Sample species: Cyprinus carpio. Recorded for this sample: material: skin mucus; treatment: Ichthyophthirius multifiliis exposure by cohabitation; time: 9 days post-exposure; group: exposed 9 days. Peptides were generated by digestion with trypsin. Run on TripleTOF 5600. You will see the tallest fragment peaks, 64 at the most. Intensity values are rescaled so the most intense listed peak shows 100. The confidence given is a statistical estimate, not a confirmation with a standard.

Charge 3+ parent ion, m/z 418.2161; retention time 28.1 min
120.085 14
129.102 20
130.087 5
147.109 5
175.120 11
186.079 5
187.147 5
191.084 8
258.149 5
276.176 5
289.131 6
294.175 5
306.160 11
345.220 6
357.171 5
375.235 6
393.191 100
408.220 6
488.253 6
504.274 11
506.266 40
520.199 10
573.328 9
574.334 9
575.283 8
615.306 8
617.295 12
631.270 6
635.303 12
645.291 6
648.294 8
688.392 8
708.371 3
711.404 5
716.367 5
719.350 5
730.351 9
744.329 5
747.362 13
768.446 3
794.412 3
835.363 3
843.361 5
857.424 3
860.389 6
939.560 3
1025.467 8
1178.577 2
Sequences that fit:
1) VKFENELSMR 99%
Modified residues: none
Mass error: -1.3 ppm
Matched intensity: 57%
Bond coverage: 8 of 9
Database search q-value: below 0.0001
Neutral mass: 1251.626 Da
Residues whose order the peaks leave open: V1-K2
Fragment annotation:
- 393.191: y3
- 506.266: y4
- 747.362: b6
- 617.295: y5-H2O
- 635.303: y5
- 175.120: y1
- 504.274: b4
- 306.160: y2
- 520.199: FENE internal
- 730.351: b6-NH3
- 1025.467: y8
- 289.131: y2-NH3
- 860.389: y7-H2O
- 488.253: y4-H2O
- 375.235: b3